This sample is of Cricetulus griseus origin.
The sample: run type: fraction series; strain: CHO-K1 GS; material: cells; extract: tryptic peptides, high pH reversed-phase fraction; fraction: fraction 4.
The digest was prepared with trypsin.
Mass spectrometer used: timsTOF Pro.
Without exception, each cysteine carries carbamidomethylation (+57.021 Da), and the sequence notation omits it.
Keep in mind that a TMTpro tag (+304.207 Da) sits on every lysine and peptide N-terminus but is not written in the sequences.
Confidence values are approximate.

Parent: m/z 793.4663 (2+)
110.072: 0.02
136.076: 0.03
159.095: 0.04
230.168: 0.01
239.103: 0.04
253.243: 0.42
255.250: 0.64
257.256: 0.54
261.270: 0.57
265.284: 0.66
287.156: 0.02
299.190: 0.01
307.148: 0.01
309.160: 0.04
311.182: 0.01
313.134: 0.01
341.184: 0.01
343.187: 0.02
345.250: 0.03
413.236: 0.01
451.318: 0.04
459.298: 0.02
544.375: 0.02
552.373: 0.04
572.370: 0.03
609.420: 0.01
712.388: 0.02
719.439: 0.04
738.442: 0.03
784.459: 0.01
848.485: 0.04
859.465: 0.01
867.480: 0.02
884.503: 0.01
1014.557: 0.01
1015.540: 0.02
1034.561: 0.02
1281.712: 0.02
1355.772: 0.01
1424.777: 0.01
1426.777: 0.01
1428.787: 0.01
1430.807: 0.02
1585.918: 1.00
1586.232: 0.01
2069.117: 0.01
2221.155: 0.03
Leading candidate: PGLFEWTK (80%)
Assignments: 451.318: y1; 544.375: a3; 552.373: y2; 572.370: b3; 719.439: b4; 738.442: y3; 784.459: p-H2O++; 848.485: b5; 867.480: y4; 1014.557: y5; 1034.561: b6; 1585.918: p